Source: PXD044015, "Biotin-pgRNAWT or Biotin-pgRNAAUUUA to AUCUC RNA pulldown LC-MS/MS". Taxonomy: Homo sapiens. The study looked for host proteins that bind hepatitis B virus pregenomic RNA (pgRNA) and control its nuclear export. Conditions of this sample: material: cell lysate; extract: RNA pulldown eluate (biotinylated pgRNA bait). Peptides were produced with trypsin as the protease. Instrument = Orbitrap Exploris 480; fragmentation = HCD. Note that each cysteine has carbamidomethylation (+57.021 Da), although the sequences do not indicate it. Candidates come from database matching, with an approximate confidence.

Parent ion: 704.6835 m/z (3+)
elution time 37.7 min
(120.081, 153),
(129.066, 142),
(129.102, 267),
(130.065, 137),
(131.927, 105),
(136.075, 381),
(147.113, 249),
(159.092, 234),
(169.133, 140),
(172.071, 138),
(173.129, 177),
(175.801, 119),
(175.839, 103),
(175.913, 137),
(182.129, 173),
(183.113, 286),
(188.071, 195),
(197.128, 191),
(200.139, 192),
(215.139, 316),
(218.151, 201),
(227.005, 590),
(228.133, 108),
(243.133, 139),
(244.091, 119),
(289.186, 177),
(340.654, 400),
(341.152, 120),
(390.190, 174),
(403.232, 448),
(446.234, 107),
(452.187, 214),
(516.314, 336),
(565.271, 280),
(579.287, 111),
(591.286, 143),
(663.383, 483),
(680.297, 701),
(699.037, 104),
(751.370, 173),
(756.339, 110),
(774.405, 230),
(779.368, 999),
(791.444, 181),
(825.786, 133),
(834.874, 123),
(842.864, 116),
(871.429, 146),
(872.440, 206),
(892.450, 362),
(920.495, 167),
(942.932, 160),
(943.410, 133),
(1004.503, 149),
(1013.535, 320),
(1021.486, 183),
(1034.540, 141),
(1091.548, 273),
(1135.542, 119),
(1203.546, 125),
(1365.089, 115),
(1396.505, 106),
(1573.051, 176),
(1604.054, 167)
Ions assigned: 147.113 is y1, 218.151 is y2, 289.186 is y3, 403.232 is y4, 516.314 is y5, 663.383 is y6, 791.444 is y7, 920.495 is y8, 1034.540 is y9, 1091.548 is y10, 680.297 is b6, 340.654 is b6 2+, 779.368 is b7, 390.190 is b7 2+, 892.450 is b8, 1021.486 is b9, 129.102 is y1-H2O, 200.139 is y2-H2O, 774.405 is y7-NH3, 1203.546 is y11-NH3, 751.370 is a7, 172.071 is GN internal, 215.139 is IE-CO internal, 228.133 is NI internal, 243.133 is IE internal, 244.091 is NE internal, 120.081 is imm F
Match: GEHNIEVLEGNEQFINAAK - very strong
PTMs: none | Formula: C91H142N26O32 | Calculated monoisotopic mass: 2111.0283 Da | Mass error: +0.2 ppm | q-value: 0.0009 | Neutral mass: 2111.029 Da